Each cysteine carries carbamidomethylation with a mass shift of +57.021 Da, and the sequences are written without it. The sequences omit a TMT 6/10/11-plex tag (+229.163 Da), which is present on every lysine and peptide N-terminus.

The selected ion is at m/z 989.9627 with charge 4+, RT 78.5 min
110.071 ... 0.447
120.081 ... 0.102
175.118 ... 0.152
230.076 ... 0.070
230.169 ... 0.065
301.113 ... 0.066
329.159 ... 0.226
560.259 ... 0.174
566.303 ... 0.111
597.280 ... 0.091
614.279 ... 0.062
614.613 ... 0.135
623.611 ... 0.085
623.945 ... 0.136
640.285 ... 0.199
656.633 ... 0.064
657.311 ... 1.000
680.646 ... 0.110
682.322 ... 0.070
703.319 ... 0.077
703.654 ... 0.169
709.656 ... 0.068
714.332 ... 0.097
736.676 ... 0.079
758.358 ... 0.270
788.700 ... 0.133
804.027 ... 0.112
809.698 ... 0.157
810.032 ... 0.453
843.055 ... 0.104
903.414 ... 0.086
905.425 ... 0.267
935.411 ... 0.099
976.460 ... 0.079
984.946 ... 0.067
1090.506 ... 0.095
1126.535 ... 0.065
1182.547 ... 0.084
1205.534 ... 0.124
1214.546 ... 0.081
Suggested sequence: M[Dioxidation]SFASNLNHYGM[Oxidation]THVASVSDVLLDNAFTPPCQR
ID confidence: doubtful, 35%
Ions assigned:
175.12 y1
560.26 y4
657.31 y5
329.16 y5^2
758.36 y6
905.43 y7
976.46 y8
1090.51 y9
1205.53 y10
1126.54 b8
623.61 b14^3
656.63 b15^3
809.70 b20^3
640.29 y5-17
230.08 internal-DN
301.11 internal-DNA
110.07 Imm-H
120.08 Imm-F
230.17 cleaved tag
623.95 b14^3 isotope

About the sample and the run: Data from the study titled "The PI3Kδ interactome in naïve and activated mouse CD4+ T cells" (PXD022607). Organism: Mus musculus. The proteins were cleaved with trypsin. Tandem mass spectra were obtained on Q Exactive Plus by means of HCD fragmentation.